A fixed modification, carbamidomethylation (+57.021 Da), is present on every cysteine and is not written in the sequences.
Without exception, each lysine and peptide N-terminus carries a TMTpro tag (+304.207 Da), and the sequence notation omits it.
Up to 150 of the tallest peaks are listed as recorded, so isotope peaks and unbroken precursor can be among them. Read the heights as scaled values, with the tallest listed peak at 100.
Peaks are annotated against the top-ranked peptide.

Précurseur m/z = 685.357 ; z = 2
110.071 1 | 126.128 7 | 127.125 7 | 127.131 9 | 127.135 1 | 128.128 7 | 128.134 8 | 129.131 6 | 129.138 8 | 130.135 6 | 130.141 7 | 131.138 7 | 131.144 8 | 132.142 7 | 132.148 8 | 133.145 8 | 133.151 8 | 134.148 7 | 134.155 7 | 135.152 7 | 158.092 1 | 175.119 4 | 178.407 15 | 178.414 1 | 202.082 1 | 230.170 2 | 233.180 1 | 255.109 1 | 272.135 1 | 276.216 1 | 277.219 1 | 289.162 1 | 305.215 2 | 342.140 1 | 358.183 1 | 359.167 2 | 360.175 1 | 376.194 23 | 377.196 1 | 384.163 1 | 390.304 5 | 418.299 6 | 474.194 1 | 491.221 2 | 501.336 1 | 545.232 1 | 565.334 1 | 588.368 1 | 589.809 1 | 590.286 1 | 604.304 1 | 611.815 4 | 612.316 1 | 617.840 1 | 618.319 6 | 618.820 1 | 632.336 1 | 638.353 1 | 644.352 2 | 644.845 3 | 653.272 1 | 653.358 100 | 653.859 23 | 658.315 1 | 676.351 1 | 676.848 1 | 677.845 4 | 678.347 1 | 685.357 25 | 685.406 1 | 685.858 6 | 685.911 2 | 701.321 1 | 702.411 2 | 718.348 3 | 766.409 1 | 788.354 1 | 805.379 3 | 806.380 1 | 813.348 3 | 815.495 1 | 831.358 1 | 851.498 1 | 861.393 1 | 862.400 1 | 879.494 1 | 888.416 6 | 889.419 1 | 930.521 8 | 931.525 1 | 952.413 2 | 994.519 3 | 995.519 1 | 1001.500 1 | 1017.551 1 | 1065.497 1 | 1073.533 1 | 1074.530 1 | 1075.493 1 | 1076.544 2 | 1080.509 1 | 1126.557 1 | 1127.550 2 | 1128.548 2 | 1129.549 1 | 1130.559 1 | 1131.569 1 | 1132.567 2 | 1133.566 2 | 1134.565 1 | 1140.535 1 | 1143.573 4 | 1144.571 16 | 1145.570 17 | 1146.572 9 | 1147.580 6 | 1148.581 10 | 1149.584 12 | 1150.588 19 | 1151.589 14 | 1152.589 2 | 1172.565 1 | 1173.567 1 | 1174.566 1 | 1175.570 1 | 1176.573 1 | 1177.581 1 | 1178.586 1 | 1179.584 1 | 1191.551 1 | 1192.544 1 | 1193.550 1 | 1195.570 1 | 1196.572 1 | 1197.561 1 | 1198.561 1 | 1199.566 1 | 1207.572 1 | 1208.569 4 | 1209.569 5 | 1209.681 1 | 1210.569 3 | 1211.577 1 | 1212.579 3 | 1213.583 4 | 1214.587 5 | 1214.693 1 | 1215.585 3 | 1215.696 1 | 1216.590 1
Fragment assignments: 175.119 is y1 +R; 289.162 is y2 +N; 376.194 is y3 +S; 491.221 is y4 +D; 604.304 is y5 +L; 718.348 is y6 +N; 805.379 is y7 +S; 952.413 is y8 +M(+15.99); 418.299 is b1 +L; 565.334 is b2 +M(+15.99); 766.409 is b4 +SN; 879.494 is b5 +L; 994.519 is b6 +D; 158.092 is y1-NH3; 272.135 is y2-NH3; 358.183 is y3-H2O; 359.167 is y3-NH3; 474.194 is y4-NH3; 701.321 is y6-NH3; 788.354 is y7-NH3; 888.416 is y8-CH4SO; 501.336 is b2-CH4SO; 588.368 is b3-CH4SO; 702.411 is b4-CH4SO; 815.495 is b5-CH4SO; 930.521 is b6-CH4SO; 1017.551 is b7-CH4SO; 1177.581 is b8-H2O; 390.304 is a1; 851.498 is a5; 653.358 is precursor-CH4SO++; 676.351 is precursor-H2O++; 685.357 is precursor++; 305.215 is whole tag; 126.128 is reporter ion; 127.125 is reporter ion; 127.131 is reporter ion; 127.135 is reporter ion; 128.128 is reporter ion; 128.134 is reporter ion; 129.131 is reporter ion; 129.138 is reporter ion; 130.135 is reporter ion; 130.141 is reporter ion; 131.138 is reporter ion; 131.144 is reporter ion; 132.142 is reporter ion; 132.148 is reporter ion; 133.145 is reporter ion; 133.151 is reporter ion; 134.148 is reporter ion; 134.155 is reporter ion; 135.152 is reporter ion; 377.196 is y3 13C; 653.859 is precursor-CH4SO++ 13C; 676.848 is precursor-H2O++ 13C; 685.858 is precursor++ 13C; 806.380 is y7 13C; 889.419 is y8-CH4SO 13C; 931.525 is b6-CH4SO 13C; 995.519 is b6 13C; 1178.586 is b8-H2O 13C; 1179.584 is b8-H2O 13C2
First choice: LM(+15.99)SNLDSNR
How sure: 99%
Formula: C49[13C]7H97N15[15N]2O20S
Intensity explained: 62%
Bonds covered: 8 of 8
Residues the ladder does not order: none

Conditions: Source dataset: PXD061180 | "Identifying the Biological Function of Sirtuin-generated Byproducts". Biological source: Homo sapiens. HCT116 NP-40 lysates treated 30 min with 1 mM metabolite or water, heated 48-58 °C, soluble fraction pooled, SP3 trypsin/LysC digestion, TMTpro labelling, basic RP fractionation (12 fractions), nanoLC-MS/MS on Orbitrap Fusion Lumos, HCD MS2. Conditions of this sample: strain: HCT116; material: cell lysate; extract: soluble fraction after 48-58 °C heat gradient; multiplexed treatments: water control, O-acetyl-ADP-ribose, ADP-ribose, nicotinamide, NAD, AMP (1 mM each). Proteolytic enzyme: trypsin. Instrument: Orbitrap Fusion Lumos (fragmentation by HCD).